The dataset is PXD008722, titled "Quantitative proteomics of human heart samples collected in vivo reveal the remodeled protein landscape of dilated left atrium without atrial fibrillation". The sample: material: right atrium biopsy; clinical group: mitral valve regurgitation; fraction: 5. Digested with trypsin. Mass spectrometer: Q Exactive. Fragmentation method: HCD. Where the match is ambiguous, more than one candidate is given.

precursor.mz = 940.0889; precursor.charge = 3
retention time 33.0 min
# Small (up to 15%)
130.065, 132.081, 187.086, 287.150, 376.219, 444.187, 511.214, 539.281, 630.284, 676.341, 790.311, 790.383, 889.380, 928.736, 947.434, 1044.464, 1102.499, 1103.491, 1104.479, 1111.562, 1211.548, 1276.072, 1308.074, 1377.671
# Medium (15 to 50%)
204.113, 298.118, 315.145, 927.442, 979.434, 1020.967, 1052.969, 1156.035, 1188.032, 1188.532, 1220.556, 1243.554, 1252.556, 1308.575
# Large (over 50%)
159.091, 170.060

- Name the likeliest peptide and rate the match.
  WQEGNVFSC(cam)SVM(ox)HEALHNHYTQK [secure]

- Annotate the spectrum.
  159.091 W immonium | 287.150 a2 | 298.118 b2-NH3 | 315.145 b2 | 376.219 y3 | 444.187 b3 | 539.281 y4 | 676.341 y5 | 790.383 y6 | 927.442 y7 | 947.434 y16-CH4SO^2 | 979.434 y16^2 | 1020.967 y17-CH4SO^2 | 1044.464 y17-NH3^2 | 1052.969 y17^2 | 1102.499 y18^2 | 1111.562 y9 | 1156.035 y20-CH4SO^2 | 1188.032 y20^2 | 1188.532 y20^2 isotope | 1220.556 y21-CH4SO^2 | 1243.554 y21-H2O^2 | 1252.556 y21^2 | 1308.074 y22-NH3^2 | 1308.575 y22-NH3^2 isotope | 1377.671 y11

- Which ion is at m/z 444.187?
  m/z 444.187 represents b3, namely the first 3 residues (WQE), charge 1+.